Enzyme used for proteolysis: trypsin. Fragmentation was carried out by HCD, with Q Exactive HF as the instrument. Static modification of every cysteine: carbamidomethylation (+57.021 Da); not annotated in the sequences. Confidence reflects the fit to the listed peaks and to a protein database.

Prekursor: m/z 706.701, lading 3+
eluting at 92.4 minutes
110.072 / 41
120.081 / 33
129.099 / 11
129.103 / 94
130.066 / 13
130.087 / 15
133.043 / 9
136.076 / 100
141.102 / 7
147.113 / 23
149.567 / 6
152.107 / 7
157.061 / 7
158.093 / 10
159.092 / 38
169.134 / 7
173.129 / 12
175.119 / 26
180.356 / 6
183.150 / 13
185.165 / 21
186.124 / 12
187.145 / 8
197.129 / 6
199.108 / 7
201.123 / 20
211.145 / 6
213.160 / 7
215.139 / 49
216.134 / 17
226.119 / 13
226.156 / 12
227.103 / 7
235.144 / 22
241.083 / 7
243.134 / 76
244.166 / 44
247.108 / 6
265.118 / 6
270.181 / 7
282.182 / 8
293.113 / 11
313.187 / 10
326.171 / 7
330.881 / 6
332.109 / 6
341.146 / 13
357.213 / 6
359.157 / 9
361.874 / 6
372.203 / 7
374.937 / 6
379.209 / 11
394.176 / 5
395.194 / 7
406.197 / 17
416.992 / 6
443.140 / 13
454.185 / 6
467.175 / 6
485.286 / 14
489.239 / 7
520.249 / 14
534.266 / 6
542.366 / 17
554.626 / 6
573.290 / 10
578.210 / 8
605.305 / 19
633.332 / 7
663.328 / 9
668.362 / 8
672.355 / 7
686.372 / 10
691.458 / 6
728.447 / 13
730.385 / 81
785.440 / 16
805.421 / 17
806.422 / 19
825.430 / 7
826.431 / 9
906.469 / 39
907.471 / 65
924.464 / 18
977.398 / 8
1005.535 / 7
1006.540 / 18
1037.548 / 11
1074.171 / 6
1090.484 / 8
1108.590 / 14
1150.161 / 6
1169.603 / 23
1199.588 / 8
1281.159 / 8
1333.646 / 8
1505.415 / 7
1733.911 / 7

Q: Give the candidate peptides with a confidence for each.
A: LTDDKLVPDDDYWGKIPK
Certainty: almost certain

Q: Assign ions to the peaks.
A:
| m/z | ion |
|---|---|
| 129.103 | y1-H2O |
| 130.087 | y1-NH3 |
| 136.076 | Imm-Y |
| 147.113 | y1 |
| 159.092 | Imm-W |
| 187.145 | a2 |
| 197.129 | b2-H2O |
| 215.139 | b2 |
| 226.156 | y2-H2O |
| 244.166 | y2 |
| 332.109 | int. TDD |
| 357.213 | int. DKL |
| 359.157 | int. DDK |
| 372.203 | int. WGK |
| 443.140 | int. PDDD |
| 485.286 | int. WGKI |
| 542.366 | y5 |
| 573.290 | b5 |
| 668.362 | b6-H2O |
| 686.372 | b6 |
| 728.447 | y6 |
| 785.440 | b7 |
| 1006.540 | y8 |
| 1333.646 | y11 |
Probably mixed in: IEYVTVTPEGFR (2+), giving y1 175.119, b2 243.134, y3 379.209, b3 406.197, y5 605.305, y7 805.421, y8 906.469, y9 1005.535